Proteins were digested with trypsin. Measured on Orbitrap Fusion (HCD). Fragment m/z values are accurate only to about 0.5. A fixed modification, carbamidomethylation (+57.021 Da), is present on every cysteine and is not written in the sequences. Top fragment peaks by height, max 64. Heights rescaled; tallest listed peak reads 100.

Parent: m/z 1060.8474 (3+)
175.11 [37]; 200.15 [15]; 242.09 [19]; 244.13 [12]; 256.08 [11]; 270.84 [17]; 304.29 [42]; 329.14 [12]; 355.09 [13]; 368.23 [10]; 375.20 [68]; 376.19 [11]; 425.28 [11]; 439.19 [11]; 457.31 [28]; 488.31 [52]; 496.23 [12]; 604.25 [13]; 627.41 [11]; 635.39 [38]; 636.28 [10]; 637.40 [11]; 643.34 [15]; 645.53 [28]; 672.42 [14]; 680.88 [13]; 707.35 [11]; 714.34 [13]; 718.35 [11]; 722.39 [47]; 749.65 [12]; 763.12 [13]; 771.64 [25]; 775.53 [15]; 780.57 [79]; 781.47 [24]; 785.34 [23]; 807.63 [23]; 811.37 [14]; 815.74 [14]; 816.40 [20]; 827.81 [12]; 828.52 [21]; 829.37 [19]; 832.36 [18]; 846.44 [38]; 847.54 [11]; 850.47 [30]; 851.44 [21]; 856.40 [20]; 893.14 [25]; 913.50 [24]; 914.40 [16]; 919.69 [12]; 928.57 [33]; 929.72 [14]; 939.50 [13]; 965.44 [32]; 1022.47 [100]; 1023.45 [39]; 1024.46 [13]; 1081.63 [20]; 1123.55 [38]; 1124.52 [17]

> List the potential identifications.
LQSQSTSNPCSVAQAAATAALTGDQSFLAER (almost certain)

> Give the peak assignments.
175.11 y1, 242.09 b2, 304.29 y2, 329.14 b3, 375.20 y3, 376.19 y3 iso1, 457.31 b4, 488.31 y4, 635.39 y5, 636.28 y5 iso1, 714.34 b7-H2O, 722.39 y6, 780.57 b15++, 811.37 y16++, 846.44 b8, 847.54 b8 iso1, 850.47 y7, 893.14 b18-H2O++, 928.57 b19-H2O++, 965.44 y8, 1022.47 y9, 1023.45 y9 iso1, 1123.55 y10, 1124.52 y10 iso1

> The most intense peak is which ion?
The ion y9 accounts for m/z 1022.47: the last 9 residues (GDQSFLAER), charge 1+.

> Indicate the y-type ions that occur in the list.
y1, y2, y3, y4, y5, y6, y7, y8, y9, y10 and y16.

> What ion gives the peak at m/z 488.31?
The annotation at m/z 488.31 is y4, which stands for the last 4 residues (LAER), charge 1+.

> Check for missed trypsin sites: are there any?
The peptide contains none.